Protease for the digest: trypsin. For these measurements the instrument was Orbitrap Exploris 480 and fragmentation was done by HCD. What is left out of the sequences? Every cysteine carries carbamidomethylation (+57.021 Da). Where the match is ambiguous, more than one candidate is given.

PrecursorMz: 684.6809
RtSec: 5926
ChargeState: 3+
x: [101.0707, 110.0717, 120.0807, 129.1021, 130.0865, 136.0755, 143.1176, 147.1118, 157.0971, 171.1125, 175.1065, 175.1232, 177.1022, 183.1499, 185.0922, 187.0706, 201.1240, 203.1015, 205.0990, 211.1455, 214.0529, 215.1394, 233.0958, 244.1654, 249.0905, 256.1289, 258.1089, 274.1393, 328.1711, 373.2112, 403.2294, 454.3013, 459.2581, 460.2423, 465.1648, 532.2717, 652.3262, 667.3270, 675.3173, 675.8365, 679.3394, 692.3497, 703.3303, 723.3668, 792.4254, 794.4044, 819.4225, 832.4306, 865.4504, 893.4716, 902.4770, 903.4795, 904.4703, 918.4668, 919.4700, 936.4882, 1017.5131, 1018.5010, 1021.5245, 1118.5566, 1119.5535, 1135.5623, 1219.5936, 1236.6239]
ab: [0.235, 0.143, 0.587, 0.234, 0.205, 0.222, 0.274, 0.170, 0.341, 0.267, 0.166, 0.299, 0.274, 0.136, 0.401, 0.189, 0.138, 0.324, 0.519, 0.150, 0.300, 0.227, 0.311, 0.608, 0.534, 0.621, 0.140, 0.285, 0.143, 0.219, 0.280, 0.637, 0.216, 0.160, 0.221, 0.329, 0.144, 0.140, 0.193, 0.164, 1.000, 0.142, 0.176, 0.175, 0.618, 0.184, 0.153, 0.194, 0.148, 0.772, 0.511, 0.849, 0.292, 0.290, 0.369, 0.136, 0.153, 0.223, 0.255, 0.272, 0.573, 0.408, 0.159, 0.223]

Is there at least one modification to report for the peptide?
No modification to report.

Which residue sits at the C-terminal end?
Arginine [R].

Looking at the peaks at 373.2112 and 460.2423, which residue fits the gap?
The observed gap, 87.0311, agrees with the residue mass of serine (S), 87.0320.

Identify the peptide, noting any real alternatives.
1) TTAVSDAGLTNQTLFEVER [99%]

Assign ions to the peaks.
{"679.34": "y5", "893.47": "y7", "256.13": "b3-H2O", "792.43": "y6", "120.08": "immonium F", "1135.56": "y9", "185.09": "b2-H2O", "532.27": "y4", "203.10": "b2", "274.14": "b3", "403.23": "y3", "1118.56": "y9-NH3", "1021.52": "y8", "101.07": "immonium Q", "1236.62": "y10", "373.21": "b4", "703.33": "b8", "175.11": "a2", "460.24": "b5", "1219.59": "y10-NH3"}

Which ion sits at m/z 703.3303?
Ion b8 is the peak at m/z 703.3303: the first 8 residues (TTAVSDAG), charge 1+.

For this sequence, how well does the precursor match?
Expected m/z 684.6796; deviation +1.8 ppm.

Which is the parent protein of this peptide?
Replication protein A (repAp7a, Q1MA14, Rhizobium johnstonii), residues 352 to 370; the same sequence is also encoded elsewhere (other genes: 5).